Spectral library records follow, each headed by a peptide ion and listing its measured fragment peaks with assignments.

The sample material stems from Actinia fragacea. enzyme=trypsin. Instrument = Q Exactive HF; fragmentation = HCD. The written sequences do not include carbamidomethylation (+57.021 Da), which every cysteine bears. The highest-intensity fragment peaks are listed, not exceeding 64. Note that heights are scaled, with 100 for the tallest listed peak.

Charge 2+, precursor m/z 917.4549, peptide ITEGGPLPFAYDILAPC
133.043;1 (imm(C(cam))), 169.096;2 (int AP), 179.048;22 (y1), 209.845;1, 245.128;2 (int PF),
263.020;17, 276.100;100 (y2), 278.094;2, 316.164;2 (int PFA), 347.137;8 (y3),
436.215;1, 479.226;2 (int PFAY), 499.065;3, 500.068;4, 537.264;2 (b6-H2O),
548.247;1, 555.275;1 (b6), 576.242;1, 594.253;8 (int PFAYD), 640.357;2,
650.348;2 (b7-H2O), 668.358;3 (b7), 679.339;1, 700.067;1, 707.334;3 (int PFAYDI),
804.391;1, 820.419;2, 891.455;2, 912.475;1 (b9), 983.516;2 (b10),
1261.604;4 (b12), 1374.691;1 (b13), 1375.695;1 (b13 iso1)
Match confidence: firm, 99%

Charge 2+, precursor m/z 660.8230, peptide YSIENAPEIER
121.109;10, 136.075;68 (imm(Y)), 145.985;10, 173.127;11 (int SI-CO), 173.195;9,
175.118;29 (y1), 201.122;11 (int SI), 210.015;19, 210.027;57, 223.106;30 (a2),
233.090;21 (b2-H2O), 243.133;16 (int IE), 251.102;34 (b2), 269.571;11, 283.110;12,
300.587;11, 302.110;11, 303.781;20, 346.174;32 (b3-H2O), 417.242;12 (y3),
482.628;9, 519.895;10, 544.729;9, 638.302;16, 643.336;100 (y5),
714.371;38 (y6), 748.435;12, 810.679;12, 828.417;96 (y7), 935.433;12,
939.446;18 (y8-H2O), 941.520;10, 955.458;19, 957.458;99 (y8), 973.467;15,
1019.457;14, 1070.539;25 (y9), 1082.948;13, 1148.216;11, 1157.567;21 (y10)
Match confidence: firm, 99%